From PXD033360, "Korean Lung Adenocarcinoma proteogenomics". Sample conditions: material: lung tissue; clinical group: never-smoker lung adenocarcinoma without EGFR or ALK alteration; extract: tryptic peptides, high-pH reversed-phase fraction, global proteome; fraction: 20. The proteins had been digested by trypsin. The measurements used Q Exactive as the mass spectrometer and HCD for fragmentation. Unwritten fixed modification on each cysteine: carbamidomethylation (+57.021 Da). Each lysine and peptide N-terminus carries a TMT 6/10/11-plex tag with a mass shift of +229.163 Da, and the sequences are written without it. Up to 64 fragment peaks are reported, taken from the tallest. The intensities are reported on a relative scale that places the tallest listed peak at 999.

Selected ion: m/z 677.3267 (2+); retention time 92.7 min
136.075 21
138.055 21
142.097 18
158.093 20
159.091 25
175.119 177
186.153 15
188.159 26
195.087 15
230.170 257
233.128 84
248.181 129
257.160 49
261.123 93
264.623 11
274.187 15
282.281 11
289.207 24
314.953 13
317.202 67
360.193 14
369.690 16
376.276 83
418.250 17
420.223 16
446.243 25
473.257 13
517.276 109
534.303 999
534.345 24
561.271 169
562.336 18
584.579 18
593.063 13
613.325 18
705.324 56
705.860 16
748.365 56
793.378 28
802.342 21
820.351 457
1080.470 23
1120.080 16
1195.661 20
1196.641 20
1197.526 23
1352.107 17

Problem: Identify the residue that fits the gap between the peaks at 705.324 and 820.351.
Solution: Gap: 115.027 | Match: aspartate (D) | Residue mass: 115.027

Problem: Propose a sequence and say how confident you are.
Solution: SEDGSDPYVR (99%)

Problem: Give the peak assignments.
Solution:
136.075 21 imm Y
138.055 21 ?
142.097 18 ?
158.093 20 y1-NH3
159.091 25 ?
175.119 177 y1
186.153 15 ?
188.159 26 ?
195.087 15 ?
230.170 257 tag ion
233.128 84 internal-PY-CO
248.181 129 ?
257.160 49 y2-NH3
261.123 93 internal-PY
264.623 11 ?
274.187 15 y2
282.281 11 ?
289.207 24 a1
314.953 13 ?
317.202 67 b1
360.193 14 internal-PYV
369.690 16 ?
376.276 83 ?
418.250 17 a2
420.223 16 y3-NH3
446.243 25 b2
473.257 13 ?
517.276 109 y4-NH3
534.303 999 y4
534.345 24 ?
561.271 169 b3
562.336 18 ?
584.579 18 ?
593.063 13 ?
613.325 18 ?
705.324 56 b5
705.860 16 ?
748.365 56 ?
793.378 28 y7
802.342 21 b6-H2O
820.351 457 b6
1080.470 23 b8
1120.080 16 ?
1195.661 20 ?
1196.641 20 ?
1197.526 23 ?
1352.107 17 ?

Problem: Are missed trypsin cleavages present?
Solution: None.

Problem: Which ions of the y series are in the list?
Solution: y1, y2, y4 and y7.

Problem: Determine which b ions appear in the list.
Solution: b1, b2, b3, b5, b6 and b8.